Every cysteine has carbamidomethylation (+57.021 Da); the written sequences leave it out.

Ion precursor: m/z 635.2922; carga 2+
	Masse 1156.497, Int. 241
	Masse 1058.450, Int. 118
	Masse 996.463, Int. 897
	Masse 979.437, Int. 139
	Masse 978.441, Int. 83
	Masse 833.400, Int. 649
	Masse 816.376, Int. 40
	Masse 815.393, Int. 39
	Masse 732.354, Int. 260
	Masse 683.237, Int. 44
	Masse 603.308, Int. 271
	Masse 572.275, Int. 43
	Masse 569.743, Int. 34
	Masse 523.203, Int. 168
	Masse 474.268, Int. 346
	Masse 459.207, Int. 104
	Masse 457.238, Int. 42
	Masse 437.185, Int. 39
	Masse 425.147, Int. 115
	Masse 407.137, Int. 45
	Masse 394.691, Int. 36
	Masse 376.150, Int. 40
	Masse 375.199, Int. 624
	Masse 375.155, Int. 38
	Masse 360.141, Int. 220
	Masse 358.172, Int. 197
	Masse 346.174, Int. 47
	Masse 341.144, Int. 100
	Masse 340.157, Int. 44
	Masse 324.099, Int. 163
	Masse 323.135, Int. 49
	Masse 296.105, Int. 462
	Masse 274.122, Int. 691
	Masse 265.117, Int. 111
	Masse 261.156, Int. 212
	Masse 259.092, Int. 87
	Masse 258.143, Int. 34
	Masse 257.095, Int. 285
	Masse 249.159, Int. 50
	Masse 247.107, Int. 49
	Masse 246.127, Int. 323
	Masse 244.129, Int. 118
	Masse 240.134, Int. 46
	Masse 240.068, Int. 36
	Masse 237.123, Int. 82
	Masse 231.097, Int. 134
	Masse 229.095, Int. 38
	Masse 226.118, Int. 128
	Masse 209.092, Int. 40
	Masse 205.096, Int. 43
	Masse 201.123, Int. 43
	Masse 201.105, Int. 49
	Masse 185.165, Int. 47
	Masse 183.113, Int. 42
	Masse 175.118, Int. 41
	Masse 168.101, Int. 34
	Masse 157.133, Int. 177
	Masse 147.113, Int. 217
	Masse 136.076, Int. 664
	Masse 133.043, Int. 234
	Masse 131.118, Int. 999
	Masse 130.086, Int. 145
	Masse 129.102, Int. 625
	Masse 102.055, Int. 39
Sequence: ICYTEEVNNK
ID confidence: 99%
Modified residues: only the fixed ones | Formula: C53H84N14O20S | Calculated mass: 1268.5707 Da | Mass error: -0.7 ppm | Share of listed intensity explained: 76% | Cleavages seen: 9 of 9 | From protein: inositol-polyphosphate 5-phosphatase (MEDL_15374, A0A8S3QWF1) | Location: 314-323 | Protein's organism: Mytilus edulis | Order not fixed by the main ion series: none
Fragment assignments:
mz,ion
147.113,y1+ +K
261.156,y2+ +N
375.199,y3+ +N
474.268,y4+ +V
603.308,y5+ +E
732.354,y6+ +E
833.400,y7+ +T
996.463,y8+ +Y
1156.497,y9+ +C
274.122,b2+ +IC
437.185,b3+ +Y
129.102,y1-H2O+
130.086,y1-NH3+
244.129,y2-NH3+
358.172,y3-NH3+
457.238,y4-NH3+
815.393,y7-H2O+
816.376,y7-NH3+
979.437,y8-NH3+
569.743,y9-H2O++
246.127,a2+
229.095,internal-NN
231.097,internal-TE
237.123,internal-YT-CO
247.107,internal-YT-H2O
259.092,internal-EE
265.117,internal-YT
296.105,internal-CY-CO
324.099,internal-CY
360.141,internal-TEE
407.137,internal-CYT-H2O
425.147,internal-CYT
459.207,internal-TEEV
523.203,internal-YTEE
102.055,imm E
133.043,imm C(cam)
136.076,imm Y

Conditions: The sample is from Mytilus edulis. Sample details: material: digestive gland mitochondria; extract: phosphoprotein enrichment; treatment: hypoxia-reoxygenation (10 min anoxia, 15 min reoxygenation). The proteins had been digested by trypsin. Source instrument: Q Exactive.